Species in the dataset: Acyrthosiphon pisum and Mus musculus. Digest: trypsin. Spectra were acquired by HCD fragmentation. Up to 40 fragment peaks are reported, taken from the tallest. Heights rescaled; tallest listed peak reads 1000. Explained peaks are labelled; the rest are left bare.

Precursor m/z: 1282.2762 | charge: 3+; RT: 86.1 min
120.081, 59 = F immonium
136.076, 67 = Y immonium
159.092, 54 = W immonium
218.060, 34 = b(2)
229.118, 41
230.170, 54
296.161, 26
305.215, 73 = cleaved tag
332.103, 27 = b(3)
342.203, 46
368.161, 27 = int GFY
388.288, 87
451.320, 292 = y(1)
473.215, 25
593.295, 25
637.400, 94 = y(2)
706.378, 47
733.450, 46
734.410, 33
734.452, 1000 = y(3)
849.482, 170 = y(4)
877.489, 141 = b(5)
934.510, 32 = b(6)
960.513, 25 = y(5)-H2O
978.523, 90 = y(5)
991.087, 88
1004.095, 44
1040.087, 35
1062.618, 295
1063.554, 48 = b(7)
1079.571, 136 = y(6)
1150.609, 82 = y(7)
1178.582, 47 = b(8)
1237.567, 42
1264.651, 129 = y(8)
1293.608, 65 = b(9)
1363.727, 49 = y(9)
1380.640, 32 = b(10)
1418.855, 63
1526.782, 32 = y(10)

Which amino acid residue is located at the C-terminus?
Lysine (K)

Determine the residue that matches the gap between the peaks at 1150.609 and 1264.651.
The gap equals 114.042 and corresponds to asparagine (N), which has a residue mass of 114.043.

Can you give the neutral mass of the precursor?
3843.807 Da, which is the difference m/z − 1.00728 multiplied by 3.

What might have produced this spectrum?
GC(+57.02)NIK(+304.21)GEDDSWDFGTGAGFYVNATEDPWK(+304.21) (99%)

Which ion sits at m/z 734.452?
m/z 734.452 is due to y(3), that is, the last 3 residues (PWK), charge 1+.